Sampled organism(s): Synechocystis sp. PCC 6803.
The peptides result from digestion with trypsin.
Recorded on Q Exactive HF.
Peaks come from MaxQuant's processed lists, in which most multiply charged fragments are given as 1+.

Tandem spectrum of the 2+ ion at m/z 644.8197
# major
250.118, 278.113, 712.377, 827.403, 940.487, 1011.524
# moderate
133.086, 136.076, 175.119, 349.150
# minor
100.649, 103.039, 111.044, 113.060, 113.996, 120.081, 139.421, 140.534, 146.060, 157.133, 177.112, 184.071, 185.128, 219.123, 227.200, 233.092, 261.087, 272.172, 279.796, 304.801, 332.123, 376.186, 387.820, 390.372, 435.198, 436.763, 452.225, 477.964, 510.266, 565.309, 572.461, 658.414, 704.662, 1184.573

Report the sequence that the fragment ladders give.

Precursor m/z 644.8197, charge 2+, neutral mass 1287.625 Da.

Stepping through the y ions from the C-terminus, beginning from water plus a proton (19.018):
y1 175.119: +156.101 = R
y3 452.225: +277.106 = a mass that would fit N + Y
y4 565.309: +113.084 = L/I
y5 712.377: +147.068 = F
y6 827.403: +115.026 = D
y7 940.487: +113.084 = L/I
y8 1011.524: +71.037 = A
Taking the last y ion from MH+ leaves 277.11 = a mass that would fit N + Y

Reading from the N-terminal end, the b series starts at a proton (1.007):
b2 278.113: +277.106 = a mass that would fit N + Y
b3 349.150: +71.037 = A

From these steps alone: <gap 277.106>ALDFL<gap 277.106>R. L stands for leucine or isoleucine, which have the same mass.

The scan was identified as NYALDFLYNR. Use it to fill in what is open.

NY accounts for the 277.106 gap (calc. 277.106).
YN accounts for the 277.106 gap (calc. 277.106).
Peptide mass: 1287.625 Da (calculated).

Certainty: very high, 99%
Fragment annotation:
y1: 175.119
y3: 452.225
y4: 565.309
y5: 712.377
y6: 827.403
y7: 940.487
y8: 1011.524
b2: 278.113
b3: 349.150
y3-NH3: 435.198
b2-NH3: 261.087
b3-NH3: 332.123
a2: 250.118
AL-CO internal: 157.133
AL internal: 185.128
LDF internal: 376.186
imm(F): 120.081
imm(Y): 136.076